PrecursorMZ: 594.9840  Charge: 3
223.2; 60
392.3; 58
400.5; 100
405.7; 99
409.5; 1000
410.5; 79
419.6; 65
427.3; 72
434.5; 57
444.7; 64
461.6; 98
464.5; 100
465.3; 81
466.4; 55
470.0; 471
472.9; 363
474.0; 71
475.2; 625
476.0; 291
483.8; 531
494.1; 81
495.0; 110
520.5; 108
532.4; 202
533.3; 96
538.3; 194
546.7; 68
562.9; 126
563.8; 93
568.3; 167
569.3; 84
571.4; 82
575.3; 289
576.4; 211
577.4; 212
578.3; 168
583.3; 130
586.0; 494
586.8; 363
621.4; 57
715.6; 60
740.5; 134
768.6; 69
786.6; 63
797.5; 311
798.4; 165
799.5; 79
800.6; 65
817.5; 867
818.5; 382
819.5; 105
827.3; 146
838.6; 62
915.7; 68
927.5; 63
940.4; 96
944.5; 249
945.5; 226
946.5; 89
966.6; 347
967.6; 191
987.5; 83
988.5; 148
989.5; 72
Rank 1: VLHNGLGFGAPTEIETK
Estimated probability: 99%
Theoretical neutral mass: 1781.9312 Da
Matched intensity: 37%
Bond coverage: 8 of 16
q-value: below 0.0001
Precursor neutral mass: 1781.930 Da
Order not shown by the fragments: V1-L6, E13-E15, T16-K17
Assigned peaks: 409.5 is y7 2+; 419.6 is b8 2+; 444.7 is y8 2+; 464.5 is y9-H2O 2+ or b4; 483.8 is b10 2+; 532.4 is b11 2+; 546.7 is y10 2+; 575.3 is y11 2+; 583.3 is b12 2+; 768.6 is b15 2+; 817.5 is y7; 818.5 is y7 13C; 838.6 is b8; 927.5 is y9-H2O; 966.6 is b10; 967.6 is b10 13C

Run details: Organisms in this study: Bathymodiolus thermophilus and Bathymodiolus azoricus. Digest: trypsin. Fragment tolerance: 0.5 m/z.